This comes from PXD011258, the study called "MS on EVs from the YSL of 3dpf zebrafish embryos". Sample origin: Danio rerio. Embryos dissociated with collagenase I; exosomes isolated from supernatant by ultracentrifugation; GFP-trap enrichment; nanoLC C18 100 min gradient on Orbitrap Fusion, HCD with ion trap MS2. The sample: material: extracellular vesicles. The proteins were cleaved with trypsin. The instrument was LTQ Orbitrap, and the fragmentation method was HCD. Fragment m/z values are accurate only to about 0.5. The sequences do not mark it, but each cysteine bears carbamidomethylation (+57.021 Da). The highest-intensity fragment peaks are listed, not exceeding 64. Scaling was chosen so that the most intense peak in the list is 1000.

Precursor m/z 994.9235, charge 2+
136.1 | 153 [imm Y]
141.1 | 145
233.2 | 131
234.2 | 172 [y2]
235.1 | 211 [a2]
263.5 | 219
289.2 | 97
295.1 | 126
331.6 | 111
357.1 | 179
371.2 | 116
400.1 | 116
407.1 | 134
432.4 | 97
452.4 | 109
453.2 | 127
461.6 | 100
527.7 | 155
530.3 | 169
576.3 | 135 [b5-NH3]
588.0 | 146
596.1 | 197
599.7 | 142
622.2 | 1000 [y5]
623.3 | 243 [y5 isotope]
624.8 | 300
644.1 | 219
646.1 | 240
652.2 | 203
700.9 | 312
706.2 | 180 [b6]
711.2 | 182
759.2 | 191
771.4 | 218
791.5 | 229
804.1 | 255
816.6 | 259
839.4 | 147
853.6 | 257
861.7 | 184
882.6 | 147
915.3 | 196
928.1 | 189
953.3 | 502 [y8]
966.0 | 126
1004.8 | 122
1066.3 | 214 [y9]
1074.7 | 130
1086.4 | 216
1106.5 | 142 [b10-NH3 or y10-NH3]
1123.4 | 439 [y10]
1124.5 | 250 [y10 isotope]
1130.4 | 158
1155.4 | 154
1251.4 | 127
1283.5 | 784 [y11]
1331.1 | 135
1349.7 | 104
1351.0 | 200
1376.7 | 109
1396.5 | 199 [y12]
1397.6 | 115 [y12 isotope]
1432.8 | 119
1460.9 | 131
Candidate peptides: {"VYSENLCGLSEDPCMSK": "secure, 99%"}
PTMs: only the fixed ones
Theoretical neutral mass: 1987.8326 Da
Mass error: -0.1 ppm
Explained intensity: 37%
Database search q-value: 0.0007
Measured neutral mass: 1987.832 Da
Residues whose order the peaks leave open: V1-N5, S10-D12, P13-M15, S16-K17